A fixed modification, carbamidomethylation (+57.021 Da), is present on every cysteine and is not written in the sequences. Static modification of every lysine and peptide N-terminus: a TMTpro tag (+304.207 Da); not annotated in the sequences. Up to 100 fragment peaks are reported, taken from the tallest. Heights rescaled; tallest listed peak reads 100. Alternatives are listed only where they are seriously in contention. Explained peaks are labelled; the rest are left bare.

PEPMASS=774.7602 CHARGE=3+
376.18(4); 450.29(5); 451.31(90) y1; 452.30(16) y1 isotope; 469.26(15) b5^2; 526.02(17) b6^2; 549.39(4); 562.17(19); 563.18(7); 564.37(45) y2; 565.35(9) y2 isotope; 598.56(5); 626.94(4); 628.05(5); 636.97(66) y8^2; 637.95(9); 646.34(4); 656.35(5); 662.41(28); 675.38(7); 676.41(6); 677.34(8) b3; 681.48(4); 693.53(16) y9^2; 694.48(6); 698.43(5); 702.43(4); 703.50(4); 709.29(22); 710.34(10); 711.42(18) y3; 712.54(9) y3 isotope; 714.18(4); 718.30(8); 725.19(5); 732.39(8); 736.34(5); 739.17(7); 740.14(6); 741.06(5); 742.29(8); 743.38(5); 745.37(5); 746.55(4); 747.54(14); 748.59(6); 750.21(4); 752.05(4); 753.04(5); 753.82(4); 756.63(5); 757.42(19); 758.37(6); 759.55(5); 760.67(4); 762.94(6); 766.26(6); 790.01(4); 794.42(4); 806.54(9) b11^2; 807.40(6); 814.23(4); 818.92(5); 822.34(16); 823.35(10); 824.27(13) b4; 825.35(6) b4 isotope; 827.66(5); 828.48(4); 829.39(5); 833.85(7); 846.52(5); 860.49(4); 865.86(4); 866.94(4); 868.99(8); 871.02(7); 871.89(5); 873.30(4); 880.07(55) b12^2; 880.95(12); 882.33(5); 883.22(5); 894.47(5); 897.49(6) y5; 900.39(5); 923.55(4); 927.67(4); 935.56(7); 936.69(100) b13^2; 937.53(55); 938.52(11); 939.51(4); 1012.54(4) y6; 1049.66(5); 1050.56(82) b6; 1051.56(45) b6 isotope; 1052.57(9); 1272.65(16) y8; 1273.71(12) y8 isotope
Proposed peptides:
#1 GWEFILPYDGEFIK (confidence 0.99)
PTMs: only the fixed ones
Elemental formula: C101[13C]14H166N18[15N]4O28
Precursor mass error: -0.2 ppm
Share of listed intensity explained: 54%
Cleavages seen: 9 of 13
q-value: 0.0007
Taxon: Homo sapiens
Order not fixed by the main ion series: G1-E3, P7-Y8, G10-E11

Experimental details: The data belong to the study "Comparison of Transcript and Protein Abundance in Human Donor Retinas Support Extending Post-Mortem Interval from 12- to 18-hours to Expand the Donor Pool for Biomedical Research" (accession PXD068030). The sample was prepared from Homo sapiens. For digestion, trypsin was used. Mass spectrometer: Orbitrap Eclipse. Fragmentation method: CID. Fragment m/z values are accurate only to about 0.5.